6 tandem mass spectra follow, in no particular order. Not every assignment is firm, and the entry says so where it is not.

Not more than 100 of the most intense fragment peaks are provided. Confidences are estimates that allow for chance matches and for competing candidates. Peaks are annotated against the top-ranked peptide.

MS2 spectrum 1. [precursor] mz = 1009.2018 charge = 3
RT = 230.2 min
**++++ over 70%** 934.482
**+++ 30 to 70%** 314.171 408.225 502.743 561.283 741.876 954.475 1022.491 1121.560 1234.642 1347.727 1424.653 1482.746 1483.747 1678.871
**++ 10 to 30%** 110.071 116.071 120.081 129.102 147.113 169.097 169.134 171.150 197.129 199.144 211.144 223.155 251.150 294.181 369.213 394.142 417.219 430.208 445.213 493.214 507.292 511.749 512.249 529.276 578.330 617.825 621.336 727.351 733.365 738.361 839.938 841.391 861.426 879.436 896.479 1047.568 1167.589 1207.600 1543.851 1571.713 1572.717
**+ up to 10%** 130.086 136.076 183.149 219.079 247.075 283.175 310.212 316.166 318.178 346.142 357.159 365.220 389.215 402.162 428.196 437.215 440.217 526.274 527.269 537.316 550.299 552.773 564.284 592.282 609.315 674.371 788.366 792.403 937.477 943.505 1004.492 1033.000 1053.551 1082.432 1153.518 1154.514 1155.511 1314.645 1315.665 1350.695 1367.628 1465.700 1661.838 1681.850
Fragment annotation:
y(1)	147.113
y(3)	318.178
y(4)	389.215
y(5)	526.274
y(8)	727.351
y(9)	841.391
y(10)	954.475
y(11)	1053.551
y(12)	1167.589
y(13)	1314.645
y(15)	1482.746
y(15)(2+)	741.876
y(17)	1678.871
y(17)(2+)	839.938
y(18)(2+)	896.479
b(2)	251.150
b(11)	1121.560
b(11)(2+)	561.283
b(12)	1234.642
b(12)(2+)	617.825
b(13)	1347.727
b(13)(2+)	674.371
b(15)	1543.851
y(1)-18	129.102
y(1)-17	130.086
y(15)-17(2+)	733.365
y(17)-17	1661.838
b(11)-17(2+)	552.773
b(12)-17(2+)	609.315
a(2)	223.155
int PA	169.097
int PV-28	169.134
int LP-28	183.149
int PV	197.129
int LP	211.144
int LPV	310.212
int PAF	316.166
int PVPA	365.220
int PAFN	430.208
int PAFNV	529.276
imm(H)	110.071
imm(F)	120.081
y(15) M+1	1483.747
Matches:
1. HIAQLAGN[Deamidated]SDLILPVPAFNVINGGSHAGNK (possible)
2. HIAQ[Deamidated]LAGNSDLILPVPAFNVINGGSHAGNK (possible)
Positional isomers that this scan does not fully resolve.
From protein: Gamma-enolase (ENO2, P09104)
Residues: 133-162
Taxon: Homo sapiens
Another precursor seems to contribute: VVDMFGC[Carbamidomethyl]C[Carbamidomethyl]LPVC[Carbamidomethyl]AVNFK (2+), giving b(2) 199.144, y(2) 294.181, b(3) 314.171, y(3) 408.225, b(4) 445.213, y(4) 507.292, y(5) 578.330, b(5) 592.282, y(6) 738.361, y(8) 934.482, y(9) 1047.568, y(10) 1207.600, y(11) 1367.628, y(12) 1424.653, y(13) 1571.713

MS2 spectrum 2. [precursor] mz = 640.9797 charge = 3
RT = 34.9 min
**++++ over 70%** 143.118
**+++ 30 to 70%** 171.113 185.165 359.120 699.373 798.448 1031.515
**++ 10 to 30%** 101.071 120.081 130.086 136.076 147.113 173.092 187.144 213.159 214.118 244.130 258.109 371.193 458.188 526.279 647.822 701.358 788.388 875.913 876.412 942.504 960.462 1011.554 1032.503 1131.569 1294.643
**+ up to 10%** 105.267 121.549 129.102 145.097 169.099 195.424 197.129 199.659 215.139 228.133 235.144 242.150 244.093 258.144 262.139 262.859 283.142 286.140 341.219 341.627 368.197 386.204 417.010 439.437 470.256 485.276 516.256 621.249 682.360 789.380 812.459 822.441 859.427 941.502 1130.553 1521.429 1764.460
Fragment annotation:
y(1)	147.113
y(2)	262.139
y(6)	701.358
y(7)	788.388
y(8)	859.427
y(9)	960.462
y(10)	1031.515
y(10)(2+)	516.256
y(16)(2+)	875.913
b(2)	171.113
b(3)	286.140
y(1)-18	129.102
y(1)-17	130.086
y(2)-18	244.130
a(2)	143.118
a(3)	258.144
int DN[Deamidated]Q	359.120
int VDN[Deamidated]Q	458.188
imm(Q)	101.071
imm(Y)	136.076
y(16)(2+) M+1	876.412
Matches:
1. AVDN[Deamidated]QVYVATASPARDDK (possible)
2. AVDNQ[Deamidated]VYVATASPARDDK (possible)
Positional isomers that this scan does not fully resolve.
From protein: Omega-amidase NIT2 (NIT2, Q9NQR4)
Residues: 196-213
Taxon: Homo sapiens

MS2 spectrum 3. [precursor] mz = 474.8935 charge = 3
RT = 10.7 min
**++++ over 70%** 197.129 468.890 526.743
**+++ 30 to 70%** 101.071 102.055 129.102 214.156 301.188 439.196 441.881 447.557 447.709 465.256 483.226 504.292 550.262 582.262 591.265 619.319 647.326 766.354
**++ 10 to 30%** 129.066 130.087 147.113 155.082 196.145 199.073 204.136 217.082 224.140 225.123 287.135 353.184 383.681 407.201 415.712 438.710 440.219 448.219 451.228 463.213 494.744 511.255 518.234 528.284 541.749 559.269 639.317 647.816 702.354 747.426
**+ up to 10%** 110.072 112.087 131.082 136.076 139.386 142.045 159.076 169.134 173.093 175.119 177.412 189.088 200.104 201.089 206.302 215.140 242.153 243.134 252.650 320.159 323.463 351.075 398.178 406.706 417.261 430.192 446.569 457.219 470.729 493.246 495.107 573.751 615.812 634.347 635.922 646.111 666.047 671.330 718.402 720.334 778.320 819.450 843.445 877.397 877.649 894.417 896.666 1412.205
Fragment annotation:
y(1)	147.113
y(3)	417.261
y(4)	504.292
y(4)(2+)	252.650
y(5)	619.319
y(6)	766.354
y(6)(2+)	383.681
y(7)	894.417
y(7)(2+)	447.709
y(8)(2+)	483.226
y(9)(2+)	526.743
y(10)(2+)	591.265
y(11)(2+)	647.816
b(2)	242.153
y(1)-18	129.102
y(1)-17	130.087
y(6)-64	702.354
y(7)-17	877.397
y(7)-64(2+)	415.712
y(7)-18(2+)	438.710
y(7)-17(2+)	439.196
y(8)-64(2+)	451.228
y(9)-64(2+)	494.744
y(9)-17(2+)	518.234
y(10)-64(2+)	559.269
y(10)-18(2+)	582.262
y(11)-64(2+)	615.812
b(2)-18	224.140
b(2)-17	225.123
b(3)-18	353.184
b(4)-18	440.219
b(5)-18	511.255
b(6)-18	639.317
a(1)	101.071
a(2)	214.156
parent-18(3+)	468.890
int SA-28	131.082
int SA	159.076
int ES-28	189.088
int ES-18	199.073
int AQ	200.104
int LE-28	215.140
int ES	217.082
int LE	243.134
int SAQ	287.135
imm(E)	102.055
imm(R-17)	112.087
Matches:
1. QLESAQM[Oxidation]DSNRK (confident)
Formula: C55H95N19O23S
Precursor mass error: +1.2 ppm
From protein: Kinesin heavy chain isoform 5C (KIF5C, O60282)
Residues: 607-618
Taxon: Homo sapiens

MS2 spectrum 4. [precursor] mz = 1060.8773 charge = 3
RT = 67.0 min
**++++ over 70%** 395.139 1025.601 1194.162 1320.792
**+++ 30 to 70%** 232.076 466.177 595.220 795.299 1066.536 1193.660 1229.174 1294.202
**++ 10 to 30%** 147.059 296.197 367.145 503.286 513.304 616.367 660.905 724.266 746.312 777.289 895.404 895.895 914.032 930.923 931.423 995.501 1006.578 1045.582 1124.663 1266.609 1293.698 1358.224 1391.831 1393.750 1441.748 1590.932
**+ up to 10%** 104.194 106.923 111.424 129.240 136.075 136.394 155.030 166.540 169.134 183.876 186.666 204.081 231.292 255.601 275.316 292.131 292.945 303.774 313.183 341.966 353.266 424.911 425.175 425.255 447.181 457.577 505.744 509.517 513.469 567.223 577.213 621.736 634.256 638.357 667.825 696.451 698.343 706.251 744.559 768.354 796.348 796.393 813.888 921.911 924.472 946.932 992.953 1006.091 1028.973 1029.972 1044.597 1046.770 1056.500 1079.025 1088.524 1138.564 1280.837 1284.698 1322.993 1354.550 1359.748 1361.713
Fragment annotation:
y(4)	503.286
y(5)	616.367
y(9)	1025.601
y(9)(2+)	513.304
y(10)	1124.663
y(12)	1320.792
y(12)(2+)	660.905
y(13)	1391.831
y(16)	1590.932
y(18)(2+)	914.032
y(20)(2+)	1006.091
y(23)(2+)	1193.660
y(24)(2+)	1229.174
y(25)(2+)	1293.698
y(26)(2+)	1358.224
y(27)(2+)	1393.750
b(2)	232.076
b(3)	395.139
b(4)	466.177
b(5)	595.220
b(6)	724.266
b(7)	795.299
b(12)	1354.550
b(13)(2+)	746.312
b(17)(2+)	895.404
b(18)(2+)	930.923
b(20)(2+)	1028.973
y(25)-18(2+)	1284.698
b(5)-18	577.213
b(6)-18	706.251
b(7)-18	777.289
b(18)-18(2+)	921.911
a(1)	147.059
a(2)	204.081
a(3)	367.145
a(5)	567.223
int GYA	292.131
int PVV	296.197
int PQALID	638.357
imm(Y)	136.075
b(18)(2+) M+1	931.423
y(23)(2+) M+1	1194.162
y(25)(2+) M+1	1294.202
Matches:
1. [Carbamyl]-MGYAEEAPYDAIHVGAAAPVVPQALIDQLK (confident)
Formula: C143H222N36O44S
Precursor mass error: +4.4 ppm
From protein: Protein-L-isoaspartate(D-aspartate) O-methyltransferase (PCMT1, P22061)
Residues: 145-174
Taxon: Homo sapiens

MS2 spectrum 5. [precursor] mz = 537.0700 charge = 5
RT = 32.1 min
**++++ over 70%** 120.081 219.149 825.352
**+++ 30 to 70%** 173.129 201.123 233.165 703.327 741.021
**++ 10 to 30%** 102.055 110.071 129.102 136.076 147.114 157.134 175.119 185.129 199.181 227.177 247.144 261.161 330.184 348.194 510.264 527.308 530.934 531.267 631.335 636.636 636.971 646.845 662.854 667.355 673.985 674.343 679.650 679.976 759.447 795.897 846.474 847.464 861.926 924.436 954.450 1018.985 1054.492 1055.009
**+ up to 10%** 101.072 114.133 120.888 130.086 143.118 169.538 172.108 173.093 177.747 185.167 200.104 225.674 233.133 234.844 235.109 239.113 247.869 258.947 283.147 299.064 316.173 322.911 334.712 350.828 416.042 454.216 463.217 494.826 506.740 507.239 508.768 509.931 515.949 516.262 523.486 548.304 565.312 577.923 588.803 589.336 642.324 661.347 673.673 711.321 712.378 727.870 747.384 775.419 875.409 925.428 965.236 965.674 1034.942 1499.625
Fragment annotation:
y(1)	175.119
y(5)	631.335
y(5)(2+)	316.173
y(7)	875.409
y(8)(2+)	506.740
y(11)(2+)	662.854
y(13)(2+)	795.897
y(13)(3+)	530.934
y(16)(2+)	954.450
y(16)(3+)	636.636
y(17)(3+)	679.650
y(18)(2+)	1054.492
y(18)(3+)	703.327
y(19)(3+)	741.021
b(2)	261.161
b(3)	348.194
b(3)-18	330.184
a(2)	233.165
imm(E)	102.055
imm(H)	110.071
imm(F)	120.081
y(8)(2+) M+1	507.239
y(13)(3+) M+1	531.267
y(16)(3+) M+1	636.971
Matches:
1. IFSIIAEGEMHEAIKHEDPC[Carbamidomethyl]AKR (confident)
Formula: C116H185N33O36S2
Precursor mass error: +1.3 ppm
From protein: Importin-5 (IPO5, O00410)
Residues: 1038-1060
Taxon: Homo sapiens

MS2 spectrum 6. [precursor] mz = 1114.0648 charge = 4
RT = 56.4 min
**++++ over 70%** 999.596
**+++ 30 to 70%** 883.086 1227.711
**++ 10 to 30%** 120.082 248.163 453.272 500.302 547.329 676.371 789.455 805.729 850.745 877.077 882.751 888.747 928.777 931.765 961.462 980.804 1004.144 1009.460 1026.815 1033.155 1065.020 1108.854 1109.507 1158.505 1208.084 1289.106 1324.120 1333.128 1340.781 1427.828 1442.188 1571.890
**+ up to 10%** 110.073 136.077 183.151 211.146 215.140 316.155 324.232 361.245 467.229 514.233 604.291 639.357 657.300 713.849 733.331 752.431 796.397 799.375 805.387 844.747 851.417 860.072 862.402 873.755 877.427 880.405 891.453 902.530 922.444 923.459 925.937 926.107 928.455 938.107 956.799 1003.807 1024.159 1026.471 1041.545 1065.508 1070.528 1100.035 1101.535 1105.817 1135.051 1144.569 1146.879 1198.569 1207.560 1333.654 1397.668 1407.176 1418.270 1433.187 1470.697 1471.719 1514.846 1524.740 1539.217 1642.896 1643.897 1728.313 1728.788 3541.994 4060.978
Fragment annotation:
y(2)	248.163
y(3)	361.245
y(4)	547.329
y(5)	676.371
y(6)	789.455
y(7)	902.530
y(8)	999.596
y(8)(2+)	500.302
y(10)	1227.711
y(11)	1340.781
y(12)	1427.828
y(13)	1514.846
y(14)	1571.890
y(15)	1642.896
b(4)	467.229
b(5)	604.291
b(6)	733.331
b(7)	880.405
b(8)(2+)	514.233
b(9)	1158.505
b(13)	1524.740
b(19)(2+)	1100.035
b(21)(2+)	1207.560
b(21)(3+)	805.387
b(22)(2+)	1289.106
b(23)(3+)	888.747
b(25)(3+)	961.462
b(27)(3+)	1009.460
b(7)-18	862.402
b(21)-18(2+)	1198.569
b(23)-17(2+)	1324.120
b(24)-17(2+)	1397.668
b(25)-17(2+)	1433.187
a(2)	215.140
int LP-28	183.151
int LP	211.146
int LPL	324.232
int PLLE	453.272
int PLLEW	639.357
imm(H)	110.073
imm(F)	120.082
imm(Y)	136.077
b(21)(3+) M+1	805.729
y(15) M+1	1643.897
Matches:
1. ELSHHEFFMPGLVDTHIHASQYSFAGSSIDLPLLEWLTK (confident)
Formula: C206H302N50O59S
Precursor mass error: +9.2 ppm
From protein: Guanine deaminase (GDA, Q9Y2T3)
Residues: 67-105
Taxon: Homo sapiens

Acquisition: Sampled organism(s): Homo sapiens. The protein sample was treated with trypsin for digestion. Fragmentation: HCD.